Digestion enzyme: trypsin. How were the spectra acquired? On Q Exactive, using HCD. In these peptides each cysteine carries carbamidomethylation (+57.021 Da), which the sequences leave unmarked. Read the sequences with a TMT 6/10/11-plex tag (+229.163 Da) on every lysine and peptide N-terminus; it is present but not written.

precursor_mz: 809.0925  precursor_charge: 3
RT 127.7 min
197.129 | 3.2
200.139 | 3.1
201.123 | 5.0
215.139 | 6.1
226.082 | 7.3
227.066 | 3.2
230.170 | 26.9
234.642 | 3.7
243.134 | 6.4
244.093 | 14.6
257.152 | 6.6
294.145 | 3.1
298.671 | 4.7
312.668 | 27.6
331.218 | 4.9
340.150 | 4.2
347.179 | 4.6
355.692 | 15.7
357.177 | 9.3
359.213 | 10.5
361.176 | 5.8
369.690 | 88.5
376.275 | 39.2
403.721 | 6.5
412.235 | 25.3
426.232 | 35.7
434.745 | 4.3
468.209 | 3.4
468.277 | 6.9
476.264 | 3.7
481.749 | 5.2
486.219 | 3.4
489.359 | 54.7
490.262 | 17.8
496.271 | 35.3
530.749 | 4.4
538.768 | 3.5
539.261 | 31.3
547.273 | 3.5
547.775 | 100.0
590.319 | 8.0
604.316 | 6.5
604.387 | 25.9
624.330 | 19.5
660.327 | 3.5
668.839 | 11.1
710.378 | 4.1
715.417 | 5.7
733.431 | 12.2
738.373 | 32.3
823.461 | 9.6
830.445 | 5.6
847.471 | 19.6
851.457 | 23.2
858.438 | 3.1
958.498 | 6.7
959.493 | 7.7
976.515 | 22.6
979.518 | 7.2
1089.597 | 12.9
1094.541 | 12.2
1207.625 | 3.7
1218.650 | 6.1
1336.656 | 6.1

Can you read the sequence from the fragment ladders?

The precursor appears at m/z 809.0925 with charge 3+; its neutral mass is 2424.256 Da.

y ions, from the C-terminus, starting at water plus a proton (19.018):
y1 376.275: +357.257 = K(+229.16)
y2 489.359: +113.084 = L/I
y3 604.387: +115.028 = D
y4 733.431: +129.044 = E
y5 847.471: +114.040 = N
y6 976.515: +129.044 = E
y7 1089.597: +113.082 = L/I
y8 1218.650: +129.053 = E
Beyond the last y ion, up to the whole peptide (MH+): 1206.61 = residues not identified by this step

b ladder as read from the N-terminus, with a proton (1.007) as the base:
b1 359.213: +358.206 = E with the terminal +229.16
b2 496.271: +137.058 = H
b3 624.330: +128.059 = Q
b4 738.373: +114.043 = N
b5 851.457: +113.084 = L/I
b6 979.518: +128.061 = Q
b7 1094.541: +115.023 = D
b8 1207.625: +113.084 = L/I

The peptide assignment is EHQNIQDLEIENEDLK, for which the calculated mass is 2424.254 Da. The masses do not tell L from I, so that choice is not read from the ladders.

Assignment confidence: confident
Labelled peaks: LE-CO internal at 215.139, cleaved tag at 230.170, LE internal at 243.134, QD internal at 244.093, b(3)++ at 312.668, a(1)+ at 331.218, IQD internal at 357.177, b(1)+ at 359.213, b(4)-NH3++ at 361.176, b(4)++ at 369.690, y(1)+ at 376.275, b(5)++ at 426.232, a(2)+ at 468.277, b(6)-NH3++ at 481.749, QDLE internal at 486.219, y(2)+ at 489.359, b(6)++ at 490.262, b(2)+ at 496.271, b(7)-H2O++ at 538.768, b(7)-NH3++ at 539.261, b(7)++ at 547.775, b(8)++ at 604.316, y(3)+ at 604.387, b(3)+ at 624.330, b(9)-NH3++ at 660.327, b(9)++ at 668.839, a(4)+ at 710.378, y(4)-H2O+ at 715.417, y(4)+ at 733.431, b(4)+ at 738.373, a(5)+ at 823.461, y(5)-NH3+ at 830.445, y(5)+ at 847.471, b(5)+ at 851.457, y(6)-H2O+ at 958.498, y(6)-NH3+ at 959.493, y(6)+ at 976.515, b(6)+ at 979.518, y(7)+ at 1089.597, b(7)+ at 1094.541, b(8)+ at 1207.625, y(8)+ at 1218.650